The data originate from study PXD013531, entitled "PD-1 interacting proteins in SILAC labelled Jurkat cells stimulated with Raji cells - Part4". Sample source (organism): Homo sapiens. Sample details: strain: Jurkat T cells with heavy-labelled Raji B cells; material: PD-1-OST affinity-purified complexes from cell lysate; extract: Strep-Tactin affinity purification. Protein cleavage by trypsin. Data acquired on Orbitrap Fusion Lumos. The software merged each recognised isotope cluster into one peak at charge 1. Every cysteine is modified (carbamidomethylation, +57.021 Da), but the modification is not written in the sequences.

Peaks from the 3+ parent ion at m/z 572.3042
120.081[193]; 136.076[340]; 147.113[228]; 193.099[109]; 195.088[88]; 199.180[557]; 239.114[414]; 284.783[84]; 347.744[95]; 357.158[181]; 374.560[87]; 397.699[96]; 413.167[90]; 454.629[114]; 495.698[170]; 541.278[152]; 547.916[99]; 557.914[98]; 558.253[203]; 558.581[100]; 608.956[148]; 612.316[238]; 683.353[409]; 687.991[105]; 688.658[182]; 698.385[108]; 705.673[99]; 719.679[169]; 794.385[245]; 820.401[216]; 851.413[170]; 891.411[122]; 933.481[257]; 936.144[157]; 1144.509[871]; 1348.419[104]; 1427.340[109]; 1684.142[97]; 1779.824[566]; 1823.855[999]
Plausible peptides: {"SHYVLYGLVAAMQPR[Label:13C(6)15N(4)]": "probable"}
PTMs: a heavy SILAC label on R15
Mass error: +0.4 ppm
Cleavages seen: 5 of 14
Order taken from the database: S1-G7, M12-R15
Ion assignments: y6 at 683.353, Imm-Y at 136.076, b8 at 933.481, y5 at 612.316, b7 at 820.401, y4 at 541.278